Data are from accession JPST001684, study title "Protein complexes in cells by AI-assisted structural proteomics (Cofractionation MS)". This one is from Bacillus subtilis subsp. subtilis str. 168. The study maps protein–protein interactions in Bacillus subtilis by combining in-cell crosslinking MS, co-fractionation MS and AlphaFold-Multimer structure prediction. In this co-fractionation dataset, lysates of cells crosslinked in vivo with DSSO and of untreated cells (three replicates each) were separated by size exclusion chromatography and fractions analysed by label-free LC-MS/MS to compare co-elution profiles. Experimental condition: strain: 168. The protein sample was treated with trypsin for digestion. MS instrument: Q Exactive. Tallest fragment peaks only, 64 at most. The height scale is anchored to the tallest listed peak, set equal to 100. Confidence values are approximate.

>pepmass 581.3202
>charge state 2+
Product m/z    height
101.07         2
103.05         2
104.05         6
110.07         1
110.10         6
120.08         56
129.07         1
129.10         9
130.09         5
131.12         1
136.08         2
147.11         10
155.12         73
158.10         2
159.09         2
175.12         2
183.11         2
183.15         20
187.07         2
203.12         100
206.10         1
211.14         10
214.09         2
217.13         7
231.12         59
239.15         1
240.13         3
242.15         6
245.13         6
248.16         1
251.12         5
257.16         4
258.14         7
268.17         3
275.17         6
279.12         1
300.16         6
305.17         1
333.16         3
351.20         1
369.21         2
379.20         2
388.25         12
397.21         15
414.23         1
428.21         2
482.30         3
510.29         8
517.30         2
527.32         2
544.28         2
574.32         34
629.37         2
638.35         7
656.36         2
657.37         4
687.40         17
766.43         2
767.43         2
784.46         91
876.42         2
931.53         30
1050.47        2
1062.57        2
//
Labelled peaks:
147.11: y1 +K
275.17: y2 +Q
388.25: y3 +L
517.30: y4 +E
574.32: y5 +G
687.40: y6 +I
784.46: y7 +P
931.53: y8 +F
1062.57: y9 +M
231.12: b2 +VM
129.10: y1-H2O
130.09: y1-NH3
257.16: y2-H2O
258.14: y2-NH3
767.43: y7-NH3
203.12: a2
183.15: internal PI-CO
187.07: internal GE
211.14: internal PI
217.13: internal FP-CO
242.15: internal LQ
245.13: internal FP
251.12: internal MF-CO
268.17: internal PIG
279.12: internal MF
300.16: internal IGE
397.21: internal PIGE
428.21: internal GELQ
510.29: internal PIGEL
638.35: internal PIGELQ
101.07: immonium Q
104.05: immonium M
120.08: immonium F
Best hit: VMFPIGELQK
How sure: 99%
Modifications: none
Molecular formula: C54H88N12O14S
Matched intensity: 81%
Cleavages seen: 9 of 9
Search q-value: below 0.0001
Protein: tRNA-specific 2-thiouridylase MnmA (mnmA, O35020)
Organism: Bacillus subtilis
Stretches of unproven order: none